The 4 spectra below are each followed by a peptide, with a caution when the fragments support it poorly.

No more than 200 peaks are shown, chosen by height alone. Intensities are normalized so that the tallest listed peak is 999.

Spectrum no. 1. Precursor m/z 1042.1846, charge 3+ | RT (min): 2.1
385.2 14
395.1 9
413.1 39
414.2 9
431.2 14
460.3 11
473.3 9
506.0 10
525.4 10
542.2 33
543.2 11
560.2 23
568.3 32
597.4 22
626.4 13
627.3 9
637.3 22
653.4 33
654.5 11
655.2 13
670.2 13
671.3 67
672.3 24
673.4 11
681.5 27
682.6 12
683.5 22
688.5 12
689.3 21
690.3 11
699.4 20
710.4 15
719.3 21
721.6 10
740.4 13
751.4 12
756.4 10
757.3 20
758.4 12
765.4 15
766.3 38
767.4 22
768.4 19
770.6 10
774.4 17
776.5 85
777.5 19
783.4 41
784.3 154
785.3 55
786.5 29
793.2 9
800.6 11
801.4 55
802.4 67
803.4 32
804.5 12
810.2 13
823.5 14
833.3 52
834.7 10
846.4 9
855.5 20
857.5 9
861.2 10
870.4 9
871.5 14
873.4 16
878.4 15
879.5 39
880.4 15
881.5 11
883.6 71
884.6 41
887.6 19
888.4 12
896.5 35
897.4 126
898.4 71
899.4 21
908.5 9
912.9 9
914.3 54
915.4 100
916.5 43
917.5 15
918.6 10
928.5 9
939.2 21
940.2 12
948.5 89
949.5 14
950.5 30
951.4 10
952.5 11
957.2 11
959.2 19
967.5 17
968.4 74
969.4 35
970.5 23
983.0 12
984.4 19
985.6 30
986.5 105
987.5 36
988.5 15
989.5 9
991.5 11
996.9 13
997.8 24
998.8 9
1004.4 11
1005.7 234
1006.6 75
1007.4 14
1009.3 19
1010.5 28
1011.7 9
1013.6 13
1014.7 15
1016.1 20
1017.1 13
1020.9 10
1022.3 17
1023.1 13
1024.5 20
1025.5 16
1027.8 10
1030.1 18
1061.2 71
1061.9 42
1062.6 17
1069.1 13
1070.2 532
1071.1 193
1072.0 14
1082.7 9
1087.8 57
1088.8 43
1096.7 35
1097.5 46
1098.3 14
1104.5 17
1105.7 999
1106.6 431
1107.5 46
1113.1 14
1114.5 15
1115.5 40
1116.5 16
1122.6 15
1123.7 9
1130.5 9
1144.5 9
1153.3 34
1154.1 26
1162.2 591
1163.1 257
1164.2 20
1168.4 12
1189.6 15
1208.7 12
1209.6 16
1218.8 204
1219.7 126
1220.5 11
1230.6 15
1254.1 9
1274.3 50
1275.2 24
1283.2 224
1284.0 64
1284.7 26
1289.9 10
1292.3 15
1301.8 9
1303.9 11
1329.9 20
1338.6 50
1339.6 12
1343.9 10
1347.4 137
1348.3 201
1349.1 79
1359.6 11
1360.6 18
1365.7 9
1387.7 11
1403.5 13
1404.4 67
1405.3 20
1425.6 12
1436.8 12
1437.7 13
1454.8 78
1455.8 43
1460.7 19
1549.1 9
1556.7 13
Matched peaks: 542.2 (b5-H2O+); 543.2 (b5-H2O+ iso1); 560.2 (b5+); 597.4 (y5+); 689.3 (b6+); 690.3 (b6+ iso1); 776.5 (y14++); 784.3 (b7-H2O+); 802.4 (b7+); 803.4 (b7+ iso1); 883.6 (y16++); 897.4 (b8-H2O+); 915.4 (b8+); 916.5 (b8+ iso1); 948.5 (y17++); 968.4 (b9-H2O+); 986.5 (b9+); 987.5 (b9+ iso1); 1005.7 (y18++); 1070.2 (y19++); 1105.7 (y20++); 1115.5 (b10+); 1116.5 (b10+ iso1); 1162.2 (y21++); 1218.8 (y22++); 1283.2 (y23++); 1404.4 (y25++); 1454.8 (y26++)
Best match: SETIEQ[+0.9840]LIAEDETLDANELGEILHAIEK, very strong, 98%
Mods: deamidation on Q6; Chemical formula: C134H218N32O53; Error: -0.9 ppm; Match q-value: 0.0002

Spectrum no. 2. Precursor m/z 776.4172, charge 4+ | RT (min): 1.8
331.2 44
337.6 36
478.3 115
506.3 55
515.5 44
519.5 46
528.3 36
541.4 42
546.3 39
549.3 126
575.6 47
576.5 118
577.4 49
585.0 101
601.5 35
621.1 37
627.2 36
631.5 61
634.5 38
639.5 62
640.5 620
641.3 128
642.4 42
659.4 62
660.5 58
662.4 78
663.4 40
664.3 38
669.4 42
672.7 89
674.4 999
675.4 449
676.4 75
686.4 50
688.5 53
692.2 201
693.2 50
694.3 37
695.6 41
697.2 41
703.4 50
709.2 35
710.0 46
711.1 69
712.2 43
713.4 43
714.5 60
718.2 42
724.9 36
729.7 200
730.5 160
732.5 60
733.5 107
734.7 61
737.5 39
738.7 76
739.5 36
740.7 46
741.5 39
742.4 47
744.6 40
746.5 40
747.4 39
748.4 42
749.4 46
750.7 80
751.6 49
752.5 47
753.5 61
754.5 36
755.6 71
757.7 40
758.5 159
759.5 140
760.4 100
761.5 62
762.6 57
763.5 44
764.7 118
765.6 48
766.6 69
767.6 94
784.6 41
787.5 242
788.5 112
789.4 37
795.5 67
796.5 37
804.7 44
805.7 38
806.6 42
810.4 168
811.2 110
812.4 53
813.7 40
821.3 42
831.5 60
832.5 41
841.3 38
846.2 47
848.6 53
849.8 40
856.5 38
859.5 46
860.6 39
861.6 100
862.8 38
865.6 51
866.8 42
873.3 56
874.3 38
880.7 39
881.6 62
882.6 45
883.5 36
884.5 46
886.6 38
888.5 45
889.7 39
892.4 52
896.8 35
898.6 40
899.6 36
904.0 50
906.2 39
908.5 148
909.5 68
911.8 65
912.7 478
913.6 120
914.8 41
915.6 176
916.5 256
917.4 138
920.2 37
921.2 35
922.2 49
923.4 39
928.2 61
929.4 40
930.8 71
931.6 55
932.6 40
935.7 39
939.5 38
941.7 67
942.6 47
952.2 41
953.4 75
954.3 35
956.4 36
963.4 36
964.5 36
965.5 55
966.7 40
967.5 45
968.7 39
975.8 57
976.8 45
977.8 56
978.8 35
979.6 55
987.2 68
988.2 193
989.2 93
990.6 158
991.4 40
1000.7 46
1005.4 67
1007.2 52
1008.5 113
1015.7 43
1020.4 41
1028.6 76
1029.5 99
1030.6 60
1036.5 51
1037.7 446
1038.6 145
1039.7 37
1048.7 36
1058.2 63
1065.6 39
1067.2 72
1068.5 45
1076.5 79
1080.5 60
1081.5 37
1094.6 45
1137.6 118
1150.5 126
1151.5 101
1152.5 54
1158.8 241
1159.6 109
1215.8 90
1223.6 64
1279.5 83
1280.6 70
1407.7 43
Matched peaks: 506.3 (y4+); 528.3 (b5+); 576.5 (b11++); 640.5 (b12++); 674.4 (y6+); 675.4 (y6+ iso1); 787.5 (y7+); 788.5 (y7+ iso1); 915.6 (y8+); 988.2 (b19++); 1037.7 (b20++); 1080.5 (b10+); 1081.5 (b10+ iso1); 1279.5 (b12+); 1280.6 (b12+ iso1)
Best match: VITDVHEASQAQPVADVVDVIQLPAFLAR via the M+1 peak, weak, 60%; or VITDVHEASQAQPVADVVDVIQ[+0.9840]LPAFLAR, very weak, 15%

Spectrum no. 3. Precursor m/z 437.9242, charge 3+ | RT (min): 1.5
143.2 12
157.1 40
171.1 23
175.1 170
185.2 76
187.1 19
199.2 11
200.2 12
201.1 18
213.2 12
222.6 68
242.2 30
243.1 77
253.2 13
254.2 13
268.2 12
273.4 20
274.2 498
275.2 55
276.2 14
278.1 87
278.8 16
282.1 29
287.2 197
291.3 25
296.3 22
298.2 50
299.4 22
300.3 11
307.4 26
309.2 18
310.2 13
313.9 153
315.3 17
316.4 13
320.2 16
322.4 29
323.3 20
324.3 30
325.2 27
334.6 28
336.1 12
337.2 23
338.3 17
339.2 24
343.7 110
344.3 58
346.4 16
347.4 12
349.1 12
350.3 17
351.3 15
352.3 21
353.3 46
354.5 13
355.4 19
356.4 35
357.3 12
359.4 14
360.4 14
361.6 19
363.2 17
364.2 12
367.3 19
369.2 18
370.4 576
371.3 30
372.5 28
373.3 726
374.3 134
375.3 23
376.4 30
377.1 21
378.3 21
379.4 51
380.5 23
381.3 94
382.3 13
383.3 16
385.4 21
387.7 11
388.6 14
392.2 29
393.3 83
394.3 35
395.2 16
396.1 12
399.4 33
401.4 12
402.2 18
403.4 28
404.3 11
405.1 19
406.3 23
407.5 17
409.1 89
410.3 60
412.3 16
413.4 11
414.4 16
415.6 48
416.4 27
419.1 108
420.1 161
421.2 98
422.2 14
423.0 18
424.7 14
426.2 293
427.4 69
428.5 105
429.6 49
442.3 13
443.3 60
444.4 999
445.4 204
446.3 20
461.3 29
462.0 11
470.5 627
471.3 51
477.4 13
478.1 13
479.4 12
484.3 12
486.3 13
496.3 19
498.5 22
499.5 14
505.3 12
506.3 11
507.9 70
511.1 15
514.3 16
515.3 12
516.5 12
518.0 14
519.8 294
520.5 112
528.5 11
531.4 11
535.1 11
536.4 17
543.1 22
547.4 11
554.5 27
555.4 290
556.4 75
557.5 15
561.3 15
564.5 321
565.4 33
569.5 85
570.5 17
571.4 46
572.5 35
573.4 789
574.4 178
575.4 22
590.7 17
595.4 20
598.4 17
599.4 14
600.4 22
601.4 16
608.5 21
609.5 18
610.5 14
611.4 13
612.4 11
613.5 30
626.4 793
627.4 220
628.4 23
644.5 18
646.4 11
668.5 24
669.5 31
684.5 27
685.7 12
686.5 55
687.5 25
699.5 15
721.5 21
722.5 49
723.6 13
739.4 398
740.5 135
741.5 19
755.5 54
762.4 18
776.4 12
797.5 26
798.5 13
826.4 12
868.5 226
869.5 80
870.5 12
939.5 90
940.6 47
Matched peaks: 175.1 (y1+); 185.2 (b2+); 274.2 (y2+); 287.2 (y5++); 298.2 (b3+); 313.9 (b6++); 343.7 (y6++); 370.4 (b7++); 373.3 (y3+); 374.3 (y3+ iso1); 444.4 (y4+); 445.4 (y4+ iso1); 470.5 (b9++); 519.8 (b10++); 564.5 (y10++); 569.5 (b11++); 573.4 (y5+); 574.4 (y5+ iso1); 626.4 (b6+); 627.4 (b6+ iso1); 686.5 (y6+); 687.5 (y6+ iso1); 739.4 (b7+); 740.5 (b7+ iso1); 868.5 (b8+); 939.5 (b9+); 940.6 (b9+ iso1)
Best match: ALLQEALQ[+0.9840]AVVR, very strong, 99%
Mods: deamidation on Q8; Chemical formula: C58H102N16O18; Error: -3.8 ppm; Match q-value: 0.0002

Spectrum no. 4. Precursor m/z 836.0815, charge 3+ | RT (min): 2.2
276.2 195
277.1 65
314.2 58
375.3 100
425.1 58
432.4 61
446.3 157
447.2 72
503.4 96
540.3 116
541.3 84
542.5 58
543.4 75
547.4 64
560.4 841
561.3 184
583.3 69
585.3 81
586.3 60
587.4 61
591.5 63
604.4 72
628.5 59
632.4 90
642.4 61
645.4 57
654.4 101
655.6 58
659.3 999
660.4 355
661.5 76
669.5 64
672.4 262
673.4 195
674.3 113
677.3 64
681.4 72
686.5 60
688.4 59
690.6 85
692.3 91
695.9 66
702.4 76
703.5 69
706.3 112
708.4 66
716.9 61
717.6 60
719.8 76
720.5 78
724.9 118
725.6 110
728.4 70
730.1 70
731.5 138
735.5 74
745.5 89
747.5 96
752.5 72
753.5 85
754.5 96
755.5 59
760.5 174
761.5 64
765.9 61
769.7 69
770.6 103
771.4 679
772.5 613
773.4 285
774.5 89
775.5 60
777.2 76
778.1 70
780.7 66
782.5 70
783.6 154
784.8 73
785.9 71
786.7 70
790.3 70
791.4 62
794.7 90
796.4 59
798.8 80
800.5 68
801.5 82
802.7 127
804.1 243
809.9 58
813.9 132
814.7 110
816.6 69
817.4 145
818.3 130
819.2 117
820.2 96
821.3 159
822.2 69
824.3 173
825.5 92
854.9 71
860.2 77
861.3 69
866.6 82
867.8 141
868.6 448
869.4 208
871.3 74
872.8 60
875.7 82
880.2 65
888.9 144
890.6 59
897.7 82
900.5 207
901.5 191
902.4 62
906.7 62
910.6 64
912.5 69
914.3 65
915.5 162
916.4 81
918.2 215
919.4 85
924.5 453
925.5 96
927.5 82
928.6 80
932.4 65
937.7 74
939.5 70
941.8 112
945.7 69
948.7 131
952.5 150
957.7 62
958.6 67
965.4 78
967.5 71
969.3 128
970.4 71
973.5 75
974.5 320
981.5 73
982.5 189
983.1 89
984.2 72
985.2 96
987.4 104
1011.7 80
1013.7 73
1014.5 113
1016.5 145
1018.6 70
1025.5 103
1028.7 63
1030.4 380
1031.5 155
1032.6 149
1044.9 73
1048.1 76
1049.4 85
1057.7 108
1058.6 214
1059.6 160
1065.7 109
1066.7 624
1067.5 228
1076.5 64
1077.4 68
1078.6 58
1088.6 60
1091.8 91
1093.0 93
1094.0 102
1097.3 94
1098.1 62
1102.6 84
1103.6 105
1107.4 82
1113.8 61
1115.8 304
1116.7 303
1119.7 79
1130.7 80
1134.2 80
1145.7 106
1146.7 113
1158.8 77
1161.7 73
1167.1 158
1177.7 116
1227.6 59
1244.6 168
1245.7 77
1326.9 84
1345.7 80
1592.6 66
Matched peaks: 276.2 (y2+); 314.2 (b3+); 375.3 (y3+); 446.3 (y4+); 560.4 (y5+); 561.3 (y5+ iso1); 642.4 (y6-NH3+); 654.4 (b7-H2O+); 659.3 (y6+); 660.4 (y6+ iso1); 672.4 (b7+); 724.9 (y13++); 760.5 (y14++); 771.4 (b8+); 772.5 (y7+); 773.4 (y7+ iso1); 804.1 (y15++); 868.6 (y16++); 900.5 (b9+); 915.5 (y8+); 916.4 (y8+ iso1); 918.2 (y17++); 924.5 (b18++); 987.4 (b10+); 1025.5 (y19++); 1030.4 (y9+); 1031.5 (y9+ iso1); 1057.7 (b21-H2O++); 1058.6 (b11+); 1059.6 (b11+ iso1); 1066.7 (b21++); 1097.3 (y21++); 1115.8 (b22++); 1146.7 (y22++); 1161.7 (y10+); 1244.6 (b13+); 1345.7 (b14+)
Best match: VDVGSTLVESAGETMDE[+14.0157]IVNAVTR, moderate, 75%; or VDVGSTLVESAGETMD[+14.0157]EIVNAVTR, very weak, 10%

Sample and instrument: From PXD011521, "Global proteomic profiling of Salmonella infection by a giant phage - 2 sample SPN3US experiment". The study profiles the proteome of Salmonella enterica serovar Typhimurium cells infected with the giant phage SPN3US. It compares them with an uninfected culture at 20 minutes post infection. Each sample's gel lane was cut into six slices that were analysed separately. Digestion: trypsin. Instrument | LTQ Orbitrap Velos. The fragment scans are low resolution (about ±0.5 m/z).